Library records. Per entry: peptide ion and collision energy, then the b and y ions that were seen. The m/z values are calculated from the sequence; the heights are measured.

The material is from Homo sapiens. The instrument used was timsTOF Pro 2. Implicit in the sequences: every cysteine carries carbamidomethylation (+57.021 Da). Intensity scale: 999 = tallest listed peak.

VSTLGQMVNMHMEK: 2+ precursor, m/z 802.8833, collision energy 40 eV
{288.155, 723} = b3+
{401.239, 342} = b4+
{407.196, 999} = y3+
{458.261, 723} = b5+
{544.255, 815} = y4+
{586.320, 158} = b6+
{675.295, 342} = y5+
{789.338, 552} = y6+
{888.407, 670} = y7+
{1019.447, 631} = y8+
{1147.506, 302} = y9+
{1198.571, 131} = b11+
{1204.527, 500} = y10+
{1317.611, 158} = y11+

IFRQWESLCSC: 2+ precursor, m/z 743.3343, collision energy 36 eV
{266.081, 513} = y2+
{417.261, 552} = b3+
{426.111, 999} = y3+
{539.195, 204} = y4+
{545.319, 164} = b4+
{626.227, 657} = y5+
{731.399, 99} = b5+
{755.270, 210} = y6+
{860.441, 736} = b6+
{941.349, 447} = y7+
{947.473, 480} = b7+
{1060.557, 329} = b8+
{1220.588, 394} = b9+
{1225.509, 388} = y9+
{1307.620, 315} = b10+
{1372.577, 256} = y10+

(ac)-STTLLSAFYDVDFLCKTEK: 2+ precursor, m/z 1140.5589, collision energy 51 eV
{445.229, 999} = b4+
{505.298, 204} = y4+
{558.313, 444} = b5+
{925.481, 462} = y7+
{1139.577, 389} = y9+
{1141.541, 204} = b10+
{1254.604, 370} = y10+
{1564.735, 185} = y12+
{1635.772, 204} = y13+

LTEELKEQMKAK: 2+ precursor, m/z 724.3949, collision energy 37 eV
{215.139, 435} = b2+
{218.150, 458} = y2+
{344.182, 290} = b3+
{346.245, 999} = y3+
{473.224, 579} = b4+
{477.285, 206} = y4+
{586.308, 191} = b5+
{605.344, 160} = y5+
{734.387, 214} = y6+
{843.446, 412} = b7+
{862.482, 206} = y7+
{975.566, 275} = y8+
{1102.545, 84} = b9+
{1104.608, 183} = y9+
{1230.640, 153} = b10+
{1233.651, 389} = y10+
{1301.677, 76} = b11+
{1334.698, 92} = y11+

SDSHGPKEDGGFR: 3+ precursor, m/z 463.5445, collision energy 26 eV
{290.098, 458} = b3+
{322.187, 239} = y2+
{379.209, 114} = y3+
{419.688, 104} = b8++
{427.157, 219} = b4+
{436.230, 416} = y4+
{453.227, 541} = y8++
{481.738, 479} = y9++
{484.179, 219} = b5+
{550.268, 937} = y10++
{551.257, 999} = y5+
{581.231, 114} = b6+
{593.784, 645} = y11++
{651.297, 562} = y12++
{680.300, 552} = y6+
{709.326, 260} = b7+
{808.395, 354} = y7+
{838.369, 250} = b8+
{905.448, 104} = y8+
{962.469, 250} = y9+

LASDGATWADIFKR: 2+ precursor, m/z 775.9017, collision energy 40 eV
{387.187, 147} = b4+
{444.209, 911} = b5+
{450.282, 661} = y3+
{563.366, 309} = y4+
{616.294, 867} = b7+
{678.393, 852} = y5+
{749.430, 411} = y6+
{935.510, 367} = y7+
{988.437, 382} = b10+
{1036.557, 999} = y8+
{1107.595, 617} = y9+
{1279.643, 162} = y11+
{1366.675, 353} = y12+